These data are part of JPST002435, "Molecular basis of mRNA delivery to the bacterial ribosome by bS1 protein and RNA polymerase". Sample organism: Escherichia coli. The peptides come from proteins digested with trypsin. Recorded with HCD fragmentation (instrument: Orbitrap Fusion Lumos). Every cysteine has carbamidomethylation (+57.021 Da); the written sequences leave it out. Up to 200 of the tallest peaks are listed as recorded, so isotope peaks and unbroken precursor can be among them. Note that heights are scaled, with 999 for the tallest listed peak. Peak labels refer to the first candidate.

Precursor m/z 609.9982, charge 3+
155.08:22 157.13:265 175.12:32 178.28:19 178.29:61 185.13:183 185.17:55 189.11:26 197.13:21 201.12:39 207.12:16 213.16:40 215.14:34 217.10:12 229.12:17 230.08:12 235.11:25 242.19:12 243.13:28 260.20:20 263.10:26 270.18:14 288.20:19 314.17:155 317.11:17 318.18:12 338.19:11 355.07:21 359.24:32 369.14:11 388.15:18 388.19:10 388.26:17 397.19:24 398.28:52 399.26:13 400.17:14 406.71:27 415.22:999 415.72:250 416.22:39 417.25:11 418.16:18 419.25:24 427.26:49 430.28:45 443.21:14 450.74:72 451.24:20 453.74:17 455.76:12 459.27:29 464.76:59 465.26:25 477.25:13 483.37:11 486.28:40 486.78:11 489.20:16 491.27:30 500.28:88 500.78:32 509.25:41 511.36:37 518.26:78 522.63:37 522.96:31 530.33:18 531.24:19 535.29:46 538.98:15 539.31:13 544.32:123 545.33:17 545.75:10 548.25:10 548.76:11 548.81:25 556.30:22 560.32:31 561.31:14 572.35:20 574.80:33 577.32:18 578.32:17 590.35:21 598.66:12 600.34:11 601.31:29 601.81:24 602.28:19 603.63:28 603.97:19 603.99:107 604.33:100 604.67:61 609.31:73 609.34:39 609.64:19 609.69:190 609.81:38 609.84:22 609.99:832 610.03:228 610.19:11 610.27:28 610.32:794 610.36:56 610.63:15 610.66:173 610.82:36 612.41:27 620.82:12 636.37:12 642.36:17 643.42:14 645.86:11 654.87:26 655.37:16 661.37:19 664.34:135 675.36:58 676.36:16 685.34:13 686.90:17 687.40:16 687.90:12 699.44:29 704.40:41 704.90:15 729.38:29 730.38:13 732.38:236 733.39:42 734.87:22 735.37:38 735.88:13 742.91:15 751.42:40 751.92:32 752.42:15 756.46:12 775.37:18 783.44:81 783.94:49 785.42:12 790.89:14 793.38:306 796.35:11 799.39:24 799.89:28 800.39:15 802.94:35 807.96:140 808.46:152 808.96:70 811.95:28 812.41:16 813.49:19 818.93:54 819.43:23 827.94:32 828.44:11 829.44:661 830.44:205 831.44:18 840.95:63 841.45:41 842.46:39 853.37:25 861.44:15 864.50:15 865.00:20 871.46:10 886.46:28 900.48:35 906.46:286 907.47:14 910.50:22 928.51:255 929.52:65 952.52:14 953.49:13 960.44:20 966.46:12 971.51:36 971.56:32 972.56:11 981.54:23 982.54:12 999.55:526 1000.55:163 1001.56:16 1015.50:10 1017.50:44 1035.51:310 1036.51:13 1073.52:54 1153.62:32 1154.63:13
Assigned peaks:
415.22,y_8++
609.99,parent+++
829.44,y_8
999.55,b_11
157.13,int. AI-CO
928.51,b_10
415.72,y_8++ 13C
732.38,y_7
830.44,y_8 13C
185.13,int. AI
1000.55,b_11 13C
544.32,y_5
603.99,parent-H2O+++
604.33,parent-H2O+++ 13C
500.28,b_11++
450.74,y_9++
929.52,b_10 13C
604.67,parent-H2O+++ 13C2
464.76,b_10++
675.36,y_6
185.17,int. VL-CO
818.93,b_18-NH3++
398.28,b_4
430.28,y_4
733.39,y_7 13C
213.16,int. VL
416.22,y_8++ 13C2
735.37,b_16++
511.36,b_5
900.48,y_9
215.14,int. LT
500.78,b_11++ 13C
971.56,a_11
1153.62,b_13
359.24,y_3
175.12,y_1
491.27,b_11-H2O++
699.44,b_7
406.71,y_8-NH3++
612.41,b_6
465.26,b_10++ 13C
548.81,b_12++
981.54,b_11-H2O
819.43,b_18-NH3++ 13C
155.08,int. PG
910.50,b_10-H2O
197.13,int. LT-H2O
451.24,y_9++ 13C
288.20,y_2
813.49,b_9
831.44,y_8 13C2
577.32,b_13++
545.33,y_5 13C
317.11,int. SGGD
812.41,y_8-NH3
676.36,y_6 13C
1001.56,b_11 13C2
400.17,int. PGMN
270.18,int. IGV
735.88,b_16++ 13C
1154.63,b_13 13C
756.46,b_8
230.08,int. GGD
242.19,b_2
455.76,b_10-H2O++
982.54,b_11-H2O 13C
972.56,a_11 13C
338.19,y_6++
483.37,a_5
1015.50,y_10
Ranking:
  KIGVLTSGGDAPGMNAAIR [0.99]
Mods: none
Molecular formula: C77H134N24O25S
Monoisotopic mass: 1826.9673 Da
Error: +3.0 ppm
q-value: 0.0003
Protein match: ATP-dependent 6-phosphofructokinase isozyme 1 (pfkA, P0A797)
Measured neutral mass: 1826.973 Da
Order not fixed by the main ion series: K1-I2, G3-V4